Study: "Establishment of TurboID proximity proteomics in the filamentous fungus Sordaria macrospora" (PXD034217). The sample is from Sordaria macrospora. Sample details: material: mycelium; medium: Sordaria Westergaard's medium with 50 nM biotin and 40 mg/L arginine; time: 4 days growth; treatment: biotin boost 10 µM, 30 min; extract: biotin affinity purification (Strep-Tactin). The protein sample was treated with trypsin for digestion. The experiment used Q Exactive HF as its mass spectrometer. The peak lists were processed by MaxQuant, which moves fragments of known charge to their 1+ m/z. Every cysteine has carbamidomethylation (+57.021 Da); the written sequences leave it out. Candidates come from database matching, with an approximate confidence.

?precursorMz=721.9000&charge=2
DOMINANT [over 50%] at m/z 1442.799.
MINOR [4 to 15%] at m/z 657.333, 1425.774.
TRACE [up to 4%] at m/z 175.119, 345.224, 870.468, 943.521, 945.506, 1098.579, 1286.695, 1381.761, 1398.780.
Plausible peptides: {"RVLETEAAVEGLR": "90%"}
PTMs: none
Elemental formula: C61H107N19O21
Error: -2.4 ppm
Matched intensity: 84%
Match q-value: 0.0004
Organism: Sordaria macrospora
Measured neutral mass: 1441.785 Da
Cleavage: one end was not made by the enzyme
Fragment ions:
175.12  y(1)
345.22  y(3)
945.51  y(9)
1286.70  y(12)
870.47  b(8)
1098.58  b(10)
1442.80  p